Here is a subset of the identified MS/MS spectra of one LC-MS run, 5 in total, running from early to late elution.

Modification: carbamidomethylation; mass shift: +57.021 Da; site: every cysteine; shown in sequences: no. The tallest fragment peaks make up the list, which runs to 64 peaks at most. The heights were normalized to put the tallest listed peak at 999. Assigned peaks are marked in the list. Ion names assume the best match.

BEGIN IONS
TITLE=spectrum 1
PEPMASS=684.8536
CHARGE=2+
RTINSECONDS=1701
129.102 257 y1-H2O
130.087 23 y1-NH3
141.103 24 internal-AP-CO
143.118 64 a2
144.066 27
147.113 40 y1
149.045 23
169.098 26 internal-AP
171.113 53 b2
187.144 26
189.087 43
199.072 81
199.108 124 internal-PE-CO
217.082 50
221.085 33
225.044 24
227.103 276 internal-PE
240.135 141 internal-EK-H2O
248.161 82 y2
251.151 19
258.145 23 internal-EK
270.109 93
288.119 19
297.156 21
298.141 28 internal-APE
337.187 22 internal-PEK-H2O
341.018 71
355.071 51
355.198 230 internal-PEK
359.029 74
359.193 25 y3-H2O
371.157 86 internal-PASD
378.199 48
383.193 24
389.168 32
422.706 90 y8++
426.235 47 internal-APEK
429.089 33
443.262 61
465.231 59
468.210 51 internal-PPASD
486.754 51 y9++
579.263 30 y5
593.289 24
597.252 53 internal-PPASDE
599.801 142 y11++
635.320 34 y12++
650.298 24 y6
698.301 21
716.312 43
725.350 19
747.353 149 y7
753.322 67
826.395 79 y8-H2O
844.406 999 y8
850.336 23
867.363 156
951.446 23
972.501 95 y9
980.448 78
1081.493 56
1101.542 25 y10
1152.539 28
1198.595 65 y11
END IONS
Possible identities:
* VAPEKPPASDETK [0.99]
Precursor mass error: -0.4 ppm
Apparently also in the isolation window: DTATLNCQSSGSK [z=2] - 217.082 is b2, 288.119 is b3, 378.199 is y4, 389.168 is b4, 465.231 is y5, 593.289 is y6, 753.322 is y7, 867.363 is y8, 980.448 is y9, 1081.493 is y10, 1152.539 is y11

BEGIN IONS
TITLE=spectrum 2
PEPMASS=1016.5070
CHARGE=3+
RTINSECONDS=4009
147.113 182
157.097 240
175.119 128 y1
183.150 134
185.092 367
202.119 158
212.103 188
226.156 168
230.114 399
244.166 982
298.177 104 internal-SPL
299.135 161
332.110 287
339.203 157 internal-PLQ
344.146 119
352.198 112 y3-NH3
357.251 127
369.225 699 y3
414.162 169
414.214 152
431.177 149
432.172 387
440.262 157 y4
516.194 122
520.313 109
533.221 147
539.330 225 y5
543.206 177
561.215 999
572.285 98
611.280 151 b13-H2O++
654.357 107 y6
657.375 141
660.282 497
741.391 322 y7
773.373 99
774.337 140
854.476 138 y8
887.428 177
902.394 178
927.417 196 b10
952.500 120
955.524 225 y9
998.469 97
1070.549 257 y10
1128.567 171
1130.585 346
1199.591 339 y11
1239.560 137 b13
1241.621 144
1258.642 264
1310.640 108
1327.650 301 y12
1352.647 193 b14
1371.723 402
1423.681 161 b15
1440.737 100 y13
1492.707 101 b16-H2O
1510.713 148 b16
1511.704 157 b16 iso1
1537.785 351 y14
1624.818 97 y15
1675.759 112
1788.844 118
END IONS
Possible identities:
* ASPSTSSAHTPSQIASPLQEDTLSDVAPPR [0.99]
Precursor mass error: +4.9 ppm

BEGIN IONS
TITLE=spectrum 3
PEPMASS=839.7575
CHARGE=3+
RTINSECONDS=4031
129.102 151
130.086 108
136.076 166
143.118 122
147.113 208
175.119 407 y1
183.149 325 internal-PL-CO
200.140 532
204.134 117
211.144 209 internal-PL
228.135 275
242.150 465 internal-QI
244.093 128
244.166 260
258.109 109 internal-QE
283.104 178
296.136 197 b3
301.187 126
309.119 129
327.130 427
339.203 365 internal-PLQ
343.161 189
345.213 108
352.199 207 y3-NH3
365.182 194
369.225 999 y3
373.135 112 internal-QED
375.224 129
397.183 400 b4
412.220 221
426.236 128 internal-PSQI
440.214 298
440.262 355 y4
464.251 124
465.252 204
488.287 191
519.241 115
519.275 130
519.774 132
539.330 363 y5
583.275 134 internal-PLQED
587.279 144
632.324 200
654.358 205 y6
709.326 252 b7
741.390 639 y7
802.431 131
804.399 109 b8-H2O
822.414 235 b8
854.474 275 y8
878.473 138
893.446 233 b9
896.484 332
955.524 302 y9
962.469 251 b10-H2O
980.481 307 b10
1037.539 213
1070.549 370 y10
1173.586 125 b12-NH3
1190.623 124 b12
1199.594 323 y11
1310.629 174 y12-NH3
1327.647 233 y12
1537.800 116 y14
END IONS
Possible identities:
* SAHTPSQIASPLQEDTLSDVAPPR [0.99]
Precursor mass error: -0.0 ppm

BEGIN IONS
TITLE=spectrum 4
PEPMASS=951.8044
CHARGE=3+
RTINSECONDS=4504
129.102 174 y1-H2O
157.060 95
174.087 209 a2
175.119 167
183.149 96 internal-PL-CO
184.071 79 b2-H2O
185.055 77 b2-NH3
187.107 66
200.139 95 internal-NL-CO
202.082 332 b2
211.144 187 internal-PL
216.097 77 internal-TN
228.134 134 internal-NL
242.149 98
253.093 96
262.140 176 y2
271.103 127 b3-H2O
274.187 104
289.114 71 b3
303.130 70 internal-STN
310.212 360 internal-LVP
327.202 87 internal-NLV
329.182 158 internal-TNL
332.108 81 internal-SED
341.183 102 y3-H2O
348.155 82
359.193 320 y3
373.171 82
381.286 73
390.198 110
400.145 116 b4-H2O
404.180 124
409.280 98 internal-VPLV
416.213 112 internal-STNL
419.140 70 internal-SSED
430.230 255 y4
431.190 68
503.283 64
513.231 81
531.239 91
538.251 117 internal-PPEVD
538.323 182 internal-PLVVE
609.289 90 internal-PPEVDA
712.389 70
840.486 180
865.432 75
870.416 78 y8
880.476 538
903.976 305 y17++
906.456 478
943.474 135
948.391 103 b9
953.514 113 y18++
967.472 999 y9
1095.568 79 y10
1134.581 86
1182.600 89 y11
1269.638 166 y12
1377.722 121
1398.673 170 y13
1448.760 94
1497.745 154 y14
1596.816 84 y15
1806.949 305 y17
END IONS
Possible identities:
* NSSEDSTNLVPLVVESSKPPEVDAPDK [0.99]
Precursor mass error: -0.5 ppm

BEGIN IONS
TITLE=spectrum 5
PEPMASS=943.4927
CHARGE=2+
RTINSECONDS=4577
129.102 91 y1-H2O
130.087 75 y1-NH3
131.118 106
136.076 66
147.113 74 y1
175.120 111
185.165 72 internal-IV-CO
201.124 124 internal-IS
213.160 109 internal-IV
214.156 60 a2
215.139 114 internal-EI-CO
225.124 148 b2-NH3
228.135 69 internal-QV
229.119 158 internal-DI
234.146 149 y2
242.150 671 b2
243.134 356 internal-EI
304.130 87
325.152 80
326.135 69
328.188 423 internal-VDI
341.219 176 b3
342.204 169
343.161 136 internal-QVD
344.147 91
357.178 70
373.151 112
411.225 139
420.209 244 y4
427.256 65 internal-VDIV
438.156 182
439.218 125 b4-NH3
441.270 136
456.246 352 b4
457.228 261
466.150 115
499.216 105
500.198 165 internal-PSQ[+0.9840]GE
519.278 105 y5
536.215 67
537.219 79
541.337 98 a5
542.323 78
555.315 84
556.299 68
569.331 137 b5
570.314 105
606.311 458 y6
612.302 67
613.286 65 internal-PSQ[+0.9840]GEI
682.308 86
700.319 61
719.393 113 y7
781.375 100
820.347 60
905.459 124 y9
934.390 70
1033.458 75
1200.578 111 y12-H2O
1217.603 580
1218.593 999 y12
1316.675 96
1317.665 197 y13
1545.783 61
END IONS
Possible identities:
* LQVDIVPSQ[+0.9840]GEISVGESK [0.99]
Precursor mass error: +1.5 ppm

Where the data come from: Sample origin: Homo sapiens. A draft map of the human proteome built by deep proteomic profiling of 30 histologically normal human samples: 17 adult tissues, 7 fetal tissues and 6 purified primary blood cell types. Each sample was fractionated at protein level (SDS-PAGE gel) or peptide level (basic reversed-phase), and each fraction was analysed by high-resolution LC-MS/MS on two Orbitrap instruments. Sample details: clinical group: histologically normal; time: fetal; material: brain; extract: basic reversed-phase peptide fractionation; method: basic reversed-phase fractionation, LTQ Orbitrap Elite; fraction: 01. How were the ions fragmented? By HCD.